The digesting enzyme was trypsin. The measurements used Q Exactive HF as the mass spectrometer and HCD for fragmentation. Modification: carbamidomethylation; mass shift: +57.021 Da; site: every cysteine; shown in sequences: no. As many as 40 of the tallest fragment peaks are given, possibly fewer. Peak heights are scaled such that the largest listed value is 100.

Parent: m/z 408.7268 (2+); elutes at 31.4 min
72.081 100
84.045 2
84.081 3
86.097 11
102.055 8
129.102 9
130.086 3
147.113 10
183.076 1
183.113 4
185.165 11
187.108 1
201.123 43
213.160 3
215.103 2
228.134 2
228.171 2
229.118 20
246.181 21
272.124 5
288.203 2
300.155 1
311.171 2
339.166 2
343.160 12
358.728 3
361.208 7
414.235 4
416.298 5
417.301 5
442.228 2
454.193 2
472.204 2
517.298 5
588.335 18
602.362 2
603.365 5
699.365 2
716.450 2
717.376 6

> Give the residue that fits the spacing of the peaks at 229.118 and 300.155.
Gap: 71.037 | Match: alanine (A) | Residue mass: 71.037

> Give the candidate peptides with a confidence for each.
VEAGVDVK (confidence 0.99)

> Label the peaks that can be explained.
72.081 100 imm V
84.045 2 imm E-H2O
84.081 3 imm K-NH3
86.097 11 none
102.055 8 imm E
129.102 9 y(1)-H2O
130.086 3 y(1)-NH3
147.113 10 y(1)
183.076 1 none
183.113 4 none
185.165 11 none
187.108 1 int. VD-CO
201.123 43 a(2)
213.160 3 none
215.103 2 int. VD
228.134 2 int. AGV
228.171 2 y(2)-H2O
229.118 20 b(2)
246.181 21 y(2)
272.124 5 int. GVD
288.203 2 none
300.155 1 b(3)
311.171 2 none
339.166 2 b(4)-H2O
343.160 12 int. AGVD
358.728 3 none
361.208 7 y(3)
414.235 4 none
416.298 5 none
417.301 5 none
442.228 2 none
454.193 2 none
472.204 2 none
517.298 5 y(5)
588.335 18 y(6)
602.362 2 none
603.365 5 none
699.365 2 y(7)-H2O
716.450 2 none
717.376 6 y(7)